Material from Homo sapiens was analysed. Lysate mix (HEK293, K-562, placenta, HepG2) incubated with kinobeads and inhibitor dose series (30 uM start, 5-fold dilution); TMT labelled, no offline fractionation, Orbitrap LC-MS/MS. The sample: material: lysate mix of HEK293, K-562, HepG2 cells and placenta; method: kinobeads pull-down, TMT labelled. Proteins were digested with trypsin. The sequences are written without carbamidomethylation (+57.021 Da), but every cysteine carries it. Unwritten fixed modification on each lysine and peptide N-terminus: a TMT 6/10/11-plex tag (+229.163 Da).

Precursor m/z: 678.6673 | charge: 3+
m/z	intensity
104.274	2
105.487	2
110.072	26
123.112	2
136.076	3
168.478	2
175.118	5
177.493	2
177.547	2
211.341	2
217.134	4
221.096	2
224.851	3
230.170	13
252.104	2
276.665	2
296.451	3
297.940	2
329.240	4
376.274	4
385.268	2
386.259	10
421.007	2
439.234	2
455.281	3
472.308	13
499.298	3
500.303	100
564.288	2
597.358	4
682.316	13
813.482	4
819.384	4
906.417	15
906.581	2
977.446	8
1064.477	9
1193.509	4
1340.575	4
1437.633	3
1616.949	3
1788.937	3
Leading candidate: VGNPPFESASHNETYR (99%)
PTMs: only the fixed ones
Elemental formula: C86[13C]4H133N24[15N]O29
Monoisotopic mass: 2032.9806 Da
Intensity explained: 80%
Protein: Aurora kinase B (AURKB, Q96GD4)
Position in protein: 268-283
Precursor neutral mass: 2032.980 Da
Termini: one end was not made by the enzyme
Assignments: 110.07 (imm H), 136.08 (imm Y), 175.12 (y1), 230.17 (tag ion), 329.24 (b1), 386.26 (b2), 439.23 (y3), 472.31 (a3), 500.30 (b3), 597.36 (b4), 682.32 (y5), 819.38 (y6), 906.42 (y7), 977.45 (y8), 1064.48 (y9), 1193.51 (y10), 1340.58 (y11), 1437.63 (y12)